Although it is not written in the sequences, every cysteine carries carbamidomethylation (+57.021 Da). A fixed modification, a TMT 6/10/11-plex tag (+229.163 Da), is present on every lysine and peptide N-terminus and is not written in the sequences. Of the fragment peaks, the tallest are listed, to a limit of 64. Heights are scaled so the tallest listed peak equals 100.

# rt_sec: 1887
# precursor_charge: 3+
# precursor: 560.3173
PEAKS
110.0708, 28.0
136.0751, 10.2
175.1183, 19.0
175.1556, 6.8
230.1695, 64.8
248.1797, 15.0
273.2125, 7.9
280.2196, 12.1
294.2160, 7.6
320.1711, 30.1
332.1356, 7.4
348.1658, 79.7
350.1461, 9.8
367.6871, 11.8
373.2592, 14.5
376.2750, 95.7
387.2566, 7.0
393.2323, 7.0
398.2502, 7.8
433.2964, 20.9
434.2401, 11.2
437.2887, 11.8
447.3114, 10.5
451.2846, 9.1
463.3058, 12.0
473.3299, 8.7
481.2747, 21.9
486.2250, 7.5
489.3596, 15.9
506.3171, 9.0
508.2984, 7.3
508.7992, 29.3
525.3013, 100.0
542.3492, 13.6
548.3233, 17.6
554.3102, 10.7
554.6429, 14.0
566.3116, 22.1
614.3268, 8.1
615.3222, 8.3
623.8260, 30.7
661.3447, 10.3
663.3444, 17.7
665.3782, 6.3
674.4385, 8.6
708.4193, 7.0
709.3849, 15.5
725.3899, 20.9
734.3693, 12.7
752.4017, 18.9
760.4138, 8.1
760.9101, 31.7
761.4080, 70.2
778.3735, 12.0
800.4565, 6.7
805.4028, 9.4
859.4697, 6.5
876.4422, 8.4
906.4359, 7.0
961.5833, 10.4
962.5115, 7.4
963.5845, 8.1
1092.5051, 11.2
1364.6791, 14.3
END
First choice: KWQDDDGK, probability 0.99
Calculated mass: 1677.9295 Da
Cleavages seen: 7 of 7
From protein: Large ribosomal subunit protein uL3 (RPL3, A0ABI7YCV3)
Organism: Felis catus
Measured neutral mass: 1677.930 Da
Order not shown by the fragments: none
Matched peaks:
* 376.2750 = y1
* 433.2964 = y2
* 548.3233 = y3
* 663.3444 = y4
* 778.3735 = y5
* 906.4359 = y6
* 1092.5051 = y7
* 294.2160 = b1^2
* 387.2566 = b2^2
* 451.2846 = b3^2
* 508.7992 = b4^2
* 566.3116 = b5^2
* 623.8260 = b6^2
* 554.3102 = precursor-H2O^3
* 554.6429 = precursor-NH3^3
* 230.1695 = tag ion

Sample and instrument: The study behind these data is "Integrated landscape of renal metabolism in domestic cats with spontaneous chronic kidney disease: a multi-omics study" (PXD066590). The sample originates from Felis catus. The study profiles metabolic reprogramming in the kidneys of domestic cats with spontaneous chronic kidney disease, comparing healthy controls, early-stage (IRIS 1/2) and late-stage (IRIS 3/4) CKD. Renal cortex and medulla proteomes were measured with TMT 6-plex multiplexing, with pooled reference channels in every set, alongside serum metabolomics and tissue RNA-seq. Digestion of the proteins employed trypsin. Analysis was carried out on Orbitrap Fusion Lumos.